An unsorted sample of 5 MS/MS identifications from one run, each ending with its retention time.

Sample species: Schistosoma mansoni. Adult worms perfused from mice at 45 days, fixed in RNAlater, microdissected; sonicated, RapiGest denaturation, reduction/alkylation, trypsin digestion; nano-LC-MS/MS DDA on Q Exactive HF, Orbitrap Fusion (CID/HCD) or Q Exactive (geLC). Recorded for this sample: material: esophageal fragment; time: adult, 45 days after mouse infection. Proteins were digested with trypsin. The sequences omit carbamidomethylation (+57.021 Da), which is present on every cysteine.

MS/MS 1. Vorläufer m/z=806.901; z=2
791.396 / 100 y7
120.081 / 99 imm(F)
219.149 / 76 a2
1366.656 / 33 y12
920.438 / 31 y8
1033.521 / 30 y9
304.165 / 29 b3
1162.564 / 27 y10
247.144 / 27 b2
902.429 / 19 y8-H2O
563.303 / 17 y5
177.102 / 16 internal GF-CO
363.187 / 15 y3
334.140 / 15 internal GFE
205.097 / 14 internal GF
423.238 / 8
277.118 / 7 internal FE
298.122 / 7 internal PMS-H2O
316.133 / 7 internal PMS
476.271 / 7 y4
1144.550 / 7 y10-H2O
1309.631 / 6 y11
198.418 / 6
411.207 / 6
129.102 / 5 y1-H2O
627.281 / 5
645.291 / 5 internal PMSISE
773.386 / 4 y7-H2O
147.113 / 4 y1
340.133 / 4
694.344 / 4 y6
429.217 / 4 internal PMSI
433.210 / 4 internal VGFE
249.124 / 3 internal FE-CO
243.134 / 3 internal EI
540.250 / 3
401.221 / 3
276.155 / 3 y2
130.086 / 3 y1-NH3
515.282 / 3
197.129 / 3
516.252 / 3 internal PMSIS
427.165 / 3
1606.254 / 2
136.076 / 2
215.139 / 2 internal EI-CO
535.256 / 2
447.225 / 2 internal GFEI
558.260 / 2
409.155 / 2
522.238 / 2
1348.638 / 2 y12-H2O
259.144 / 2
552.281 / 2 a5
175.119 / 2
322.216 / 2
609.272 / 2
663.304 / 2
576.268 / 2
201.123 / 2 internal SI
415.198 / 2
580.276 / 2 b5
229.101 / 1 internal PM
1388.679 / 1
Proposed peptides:
1) FVGFEIEPMSISEK, probability 99%
RT (min): 65.1

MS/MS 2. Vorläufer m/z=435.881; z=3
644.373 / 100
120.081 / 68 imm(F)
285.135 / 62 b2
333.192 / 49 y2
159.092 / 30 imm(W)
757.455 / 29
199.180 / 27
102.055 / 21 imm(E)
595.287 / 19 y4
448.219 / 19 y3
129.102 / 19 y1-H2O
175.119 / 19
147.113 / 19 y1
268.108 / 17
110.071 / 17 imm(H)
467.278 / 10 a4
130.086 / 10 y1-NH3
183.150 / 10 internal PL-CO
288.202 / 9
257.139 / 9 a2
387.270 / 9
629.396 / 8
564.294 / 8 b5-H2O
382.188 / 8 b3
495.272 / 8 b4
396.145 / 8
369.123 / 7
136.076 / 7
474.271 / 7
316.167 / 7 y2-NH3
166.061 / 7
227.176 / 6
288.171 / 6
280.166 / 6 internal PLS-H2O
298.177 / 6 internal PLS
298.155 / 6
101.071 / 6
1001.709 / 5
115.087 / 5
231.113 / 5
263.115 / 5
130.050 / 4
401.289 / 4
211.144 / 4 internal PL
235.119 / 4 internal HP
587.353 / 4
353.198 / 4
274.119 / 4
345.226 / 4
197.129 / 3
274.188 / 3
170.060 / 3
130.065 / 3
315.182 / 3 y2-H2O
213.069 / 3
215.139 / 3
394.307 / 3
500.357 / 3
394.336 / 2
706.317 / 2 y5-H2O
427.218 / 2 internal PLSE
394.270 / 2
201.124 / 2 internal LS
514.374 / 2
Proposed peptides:
1) FHPLSEFDWK, probability 99%
RT (min): 54.7

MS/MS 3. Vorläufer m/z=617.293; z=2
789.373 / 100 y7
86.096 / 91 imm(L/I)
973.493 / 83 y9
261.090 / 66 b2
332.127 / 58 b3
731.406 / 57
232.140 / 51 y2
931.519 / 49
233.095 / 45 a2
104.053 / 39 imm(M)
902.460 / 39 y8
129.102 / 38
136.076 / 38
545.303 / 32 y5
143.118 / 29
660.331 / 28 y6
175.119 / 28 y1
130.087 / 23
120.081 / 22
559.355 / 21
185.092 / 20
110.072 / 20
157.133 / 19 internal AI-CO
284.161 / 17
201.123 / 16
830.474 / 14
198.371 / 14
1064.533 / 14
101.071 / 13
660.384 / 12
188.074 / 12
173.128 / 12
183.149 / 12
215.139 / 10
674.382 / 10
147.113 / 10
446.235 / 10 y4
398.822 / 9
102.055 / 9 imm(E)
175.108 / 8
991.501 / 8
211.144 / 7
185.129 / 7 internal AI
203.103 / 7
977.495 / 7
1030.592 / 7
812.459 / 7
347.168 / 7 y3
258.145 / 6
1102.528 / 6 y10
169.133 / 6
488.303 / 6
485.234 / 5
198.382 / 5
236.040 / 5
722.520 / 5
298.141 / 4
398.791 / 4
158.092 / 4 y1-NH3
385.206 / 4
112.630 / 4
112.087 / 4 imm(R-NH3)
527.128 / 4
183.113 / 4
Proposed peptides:
1) MEAIEDVVDGR, probability 99%
RT (min): 48.1

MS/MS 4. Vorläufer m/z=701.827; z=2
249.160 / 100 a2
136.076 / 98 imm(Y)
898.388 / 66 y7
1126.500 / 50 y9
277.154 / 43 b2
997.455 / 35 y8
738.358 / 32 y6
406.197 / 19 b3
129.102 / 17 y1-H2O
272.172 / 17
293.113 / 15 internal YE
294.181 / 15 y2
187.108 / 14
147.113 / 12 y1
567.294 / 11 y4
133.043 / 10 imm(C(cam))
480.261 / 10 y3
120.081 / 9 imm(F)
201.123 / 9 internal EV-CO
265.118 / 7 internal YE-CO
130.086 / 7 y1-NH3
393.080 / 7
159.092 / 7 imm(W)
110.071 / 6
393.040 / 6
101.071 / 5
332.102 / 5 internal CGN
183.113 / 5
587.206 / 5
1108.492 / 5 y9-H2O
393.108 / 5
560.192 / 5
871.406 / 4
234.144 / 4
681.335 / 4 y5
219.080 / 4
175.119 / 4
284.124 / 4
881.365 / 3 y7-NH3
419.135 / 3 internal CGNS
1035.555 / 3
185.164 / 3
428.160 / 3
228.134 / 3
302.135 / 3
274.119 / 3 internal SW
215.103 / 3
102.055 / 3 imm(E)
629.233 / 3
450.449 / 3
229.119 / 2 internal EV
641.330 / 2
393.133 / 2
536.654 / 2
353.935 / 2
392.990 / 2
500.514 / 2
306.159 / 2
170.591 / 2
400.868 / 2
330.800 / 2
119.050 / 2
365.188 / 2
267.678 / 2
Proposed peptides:
1) LYEVCGNSWFK, probability 99%
RT (min): 55.6

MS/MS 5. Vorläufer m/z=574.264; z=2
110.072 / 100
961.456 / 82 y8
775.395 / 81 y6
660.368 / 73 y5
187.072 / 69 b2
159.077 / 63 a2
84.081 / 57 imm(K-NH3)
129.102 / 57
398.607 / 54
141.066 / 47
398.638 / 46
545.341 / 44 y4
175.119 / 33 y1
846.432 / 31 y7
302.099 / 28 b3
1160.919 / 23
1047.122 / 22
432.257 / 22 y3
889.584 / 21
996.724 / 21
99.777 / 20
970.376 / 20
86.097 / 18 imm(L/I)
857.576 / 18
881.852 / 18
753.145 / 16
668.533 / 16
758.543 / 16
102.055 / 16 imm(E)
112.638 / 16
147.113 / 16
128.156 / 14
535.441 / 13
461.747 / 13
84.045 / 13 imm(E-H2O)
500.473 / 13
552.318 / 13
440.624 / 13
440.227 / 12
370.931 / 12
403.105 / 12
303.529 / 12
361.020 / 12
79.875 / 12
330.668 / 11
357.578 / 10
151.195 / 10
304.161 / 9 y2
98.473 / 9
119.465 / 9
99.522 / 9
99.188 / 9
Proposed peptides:
1) GEDADDLKER, probability 99%
RT (min): 18.5